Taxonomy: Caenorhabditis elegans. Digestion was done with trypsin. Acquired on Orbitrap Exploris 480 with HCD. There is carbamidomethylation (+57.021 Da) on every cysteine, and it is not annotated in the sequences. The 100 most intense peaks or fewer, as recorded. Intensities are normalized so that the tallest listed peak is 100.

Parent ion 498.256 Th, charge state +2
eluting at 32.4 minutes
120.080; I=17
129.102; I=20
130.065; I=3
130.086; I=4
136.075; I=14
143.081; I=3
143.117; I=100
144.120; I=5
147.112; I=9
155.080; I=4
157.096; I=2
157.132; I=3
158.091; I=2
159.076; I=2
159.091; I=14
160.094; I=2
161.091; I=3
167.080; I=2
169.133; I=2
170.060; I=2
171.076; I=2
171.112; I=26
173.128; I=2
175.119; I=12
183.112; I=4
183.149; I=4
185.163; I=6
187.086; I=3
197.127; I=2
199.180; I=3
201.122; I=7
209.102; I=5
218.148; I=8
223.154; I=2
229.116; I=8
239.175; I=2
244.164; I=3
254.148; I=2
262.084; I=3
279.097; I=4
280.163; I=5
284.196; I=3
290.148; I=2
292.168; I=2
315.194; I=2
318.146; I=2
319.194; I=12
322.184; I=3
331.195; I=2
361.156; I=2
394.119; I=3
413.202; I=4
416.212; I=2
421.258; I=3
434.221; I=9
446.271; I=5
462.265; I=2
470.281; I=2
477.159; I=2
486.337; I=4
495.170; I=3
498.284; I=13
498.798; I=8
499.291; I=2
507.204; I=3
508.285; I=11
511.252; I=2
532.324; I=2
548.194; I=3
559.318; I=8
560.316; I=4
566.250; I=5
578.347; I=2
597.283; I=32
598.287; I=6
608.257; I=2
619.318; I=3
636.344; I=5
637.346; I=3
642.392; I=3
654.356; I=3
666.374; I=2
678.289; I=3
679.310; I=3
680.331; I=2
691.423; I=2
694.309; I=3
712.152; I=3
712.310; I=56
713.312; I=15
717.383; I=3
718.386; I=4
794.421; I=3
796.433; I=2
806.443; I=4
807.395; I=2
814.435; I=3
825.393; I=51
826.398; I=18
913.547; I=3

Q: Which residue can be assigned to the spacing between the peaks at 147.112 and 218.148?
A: Subtraction gives 71.036, which matches the residue mass of alanine (A) (71.037).

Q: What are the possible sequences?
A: GLLDYDTAK (0.99)

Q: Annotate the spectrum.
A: a2 = 143.117 | y6 = 712.310 | y7 = 825.393 | y5 = 597.283 | b2 = 171.112 | y1-H2O = 129.102 | y7 iso1 = 826.398 | y6 iso1 = 713.312 | imm. Y = 136.075 | y3 = 319.194 | y1 = 147.112 | y4 = 434.221 | int. LD = 229.116 | y2 = 218.148 | y2-NH3 = 201.122 | y5 iso1 = 598.287 | a2 iso1 = 144.120 | y4-NH3++ = 209.102 | int. DY = 279.097 | y1-NH3 = 130.086 | y7++ = 413.202 | int. DYDT = 495.170 | b3 = 284.196 | int. LDYD = 507.204 | int. DYD = 394.119 | y4-H2O = 416.212

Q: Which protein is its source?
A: Mitogen-activated protein kinase kinase kinase nsy-1 (nsy-1, Q21029), residues 1180 to 1188.

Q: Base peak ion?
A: At m/z 143.117: a2, corresponding to the first 2 residues (GL), charge 1+, minus CO.